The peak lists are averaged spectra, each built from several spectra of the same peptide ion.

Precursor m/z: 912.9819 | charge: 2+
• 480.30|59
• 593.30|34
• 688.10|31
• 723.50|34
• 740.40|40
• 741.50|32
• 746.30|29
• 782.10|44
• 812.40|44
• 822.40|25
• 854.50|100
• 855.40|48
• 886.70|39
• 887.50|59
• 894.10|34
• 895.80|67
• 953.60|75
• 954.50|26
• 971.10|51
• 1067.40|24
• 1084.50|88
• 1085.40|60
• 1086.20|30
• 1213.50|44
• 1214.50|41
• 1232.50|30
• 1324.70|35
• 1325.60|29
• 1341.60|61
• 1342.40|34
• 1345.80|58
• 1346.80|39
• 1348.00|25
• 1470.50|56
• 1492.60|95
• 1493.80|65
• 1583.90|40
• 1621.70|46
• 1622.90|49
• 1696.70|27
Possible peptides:
#1 KLLEQEMVNFLFEGK (very strong)
Modified residues: none
Formula: C84H133N19O24S
Residues whose order the peaks leave open: G14-K15
Peak annotations:
y4 480.30
y5 593.30
y6 740.40
y7 854.50
y8 953.60
y9 1084.50
y10 1213.50
y11 1341.60
y12 1470.50
y13 1583.90
y14 1696.70
b10 1232.50
b11 1345.80
b12 1492.60
b13 1621.70
b9-18 or y9-17 1067.40
y7 13C 855.40
y9 13C 1085.40
y10 13C 1214.50
y11 13C 1342.40
b11 13C 1346.80

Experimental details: Species sampled: Escherichia coli. Precursor fragmentation: CID. Fragment m/z values are accurate only to about 0.5.